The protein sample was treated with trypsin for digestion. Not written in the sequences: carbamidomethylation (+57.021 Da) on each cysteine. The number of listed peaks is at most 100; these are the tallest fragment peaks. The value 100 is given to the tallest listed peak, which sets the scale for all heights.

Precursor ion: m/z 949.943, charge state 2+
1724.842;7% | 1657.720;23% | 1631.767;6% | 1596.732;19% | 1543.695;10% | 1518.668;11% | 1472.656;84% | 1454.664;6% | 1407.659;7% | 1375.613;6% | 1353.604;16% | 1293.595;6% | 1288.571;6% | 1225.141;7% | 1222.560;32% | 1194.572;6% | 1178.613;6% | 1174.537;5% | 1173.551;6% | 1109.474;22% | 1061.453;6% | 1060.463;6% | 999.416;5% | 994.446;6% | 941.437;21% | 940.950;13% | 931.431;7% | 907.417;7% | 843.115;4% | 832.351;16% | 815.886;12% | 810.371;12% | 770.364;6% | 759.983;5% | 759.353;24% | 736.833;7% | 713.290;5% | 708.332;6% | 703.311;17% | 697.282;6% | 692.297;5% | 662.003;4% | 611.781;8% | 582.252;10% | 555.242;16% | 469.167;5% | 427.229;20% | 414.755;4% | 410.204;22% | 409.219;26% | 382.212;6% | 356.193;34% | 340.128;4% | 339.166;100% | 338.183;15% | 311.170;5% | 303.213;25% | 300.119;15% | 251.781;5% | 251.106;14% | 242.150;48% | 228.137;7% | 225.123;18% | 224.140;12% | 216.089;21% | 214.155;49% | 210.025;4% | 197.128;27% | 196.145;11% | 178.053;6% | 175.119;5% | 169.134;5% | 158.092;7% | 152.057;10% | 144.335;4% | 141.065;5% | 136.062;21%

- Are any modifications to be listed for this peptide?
  Modifications to report: none.

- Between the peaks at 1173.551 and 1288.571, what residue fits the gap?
  Difference 115.020, in line with aspartate (D) (residue mass 115.027).

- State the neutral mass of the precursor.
  1897.871 Da; that is (m/z − 1.00728) times 2.

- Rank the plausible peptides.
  {"QLNAPSDIEVEHSDIMT": 0.99}

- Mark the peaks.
  a2 at 214.155, b2-H2O at 224.140, b2-NH3 at 225.123, internal LN at 228.137, b2 at 242.150, y2 at 251.106, internal PSD at 300.119, b3-H2O at 338.183, b3-NH3 at 339.166, b3 at 356.193, b4-H2O at 409.219, b4-NH3 at 410.204, b4 at 427.229, internal EHSD at 469.167, y6 at 703.311, b7-H2O at 708.332, y13^2+ at 736.833, b14-H2O^2+ at 759.353, b15-H2O^2+ at 815.886, y7 at 832.351, p-NH3^2+ at 941.437, y9 at 1060.463, y10 at 1173.551, y11 at 1288.571, y12 at 1375.613, y13 at 1472.656, b14-NH3 at 1518.668, y14 at 1543.695, b15-NH3 at 1631.767

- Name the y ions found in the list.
  y2, y6, y7, y9, y10, y11, y12, y13 and y14.